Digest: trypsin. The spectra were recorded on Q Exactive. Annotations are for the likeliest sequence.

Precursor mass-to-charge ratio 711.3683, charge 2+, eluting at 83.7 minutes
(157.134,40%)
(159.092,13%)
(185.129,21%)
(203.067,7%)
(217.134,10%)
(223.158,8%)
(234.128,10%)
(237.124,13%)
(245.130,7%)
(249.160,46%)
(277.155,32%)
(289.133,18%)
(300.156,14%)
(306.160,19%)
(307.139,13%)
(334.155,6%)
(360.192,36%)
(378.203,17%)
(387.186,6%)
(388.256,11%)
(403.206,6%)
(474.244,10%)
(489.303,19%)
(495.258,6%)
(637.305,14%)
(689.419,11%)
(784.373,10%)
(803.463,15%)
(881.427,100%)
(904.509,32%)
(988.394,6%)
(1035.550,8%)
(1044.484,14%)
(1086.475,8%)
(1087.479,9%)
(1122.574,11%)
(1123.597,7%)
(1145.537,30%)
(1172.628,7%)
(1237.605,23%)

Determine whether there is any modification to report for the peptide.
Affirmative: oxidation on M5.

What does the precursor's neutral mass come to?
1420.722 Da; that is (m/z − 1.00728) times 2.

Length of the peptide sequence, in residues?
14 amino acid residues.

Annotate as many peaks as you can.
388.26 → y4
489.30 → y5
689.42 → y7
803.46 → y8
904.51 → y9
1122.57 → y11
1237.61 → y12
185.13 → b2
300.16 → b3
157.13 → a2

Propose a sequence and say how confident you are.
1. ALDAM(ox)TNSITGALK [99%]
Probably co-isolated: YLTYPFYAGGNR, charge 2, m/z 711.34; its peaks: b2 277.16, b3 378.20, y4 403.21, y5 474.24, y6 637.31, y7 784.37, y8 881.43, y9 1044.48, y10 1145.54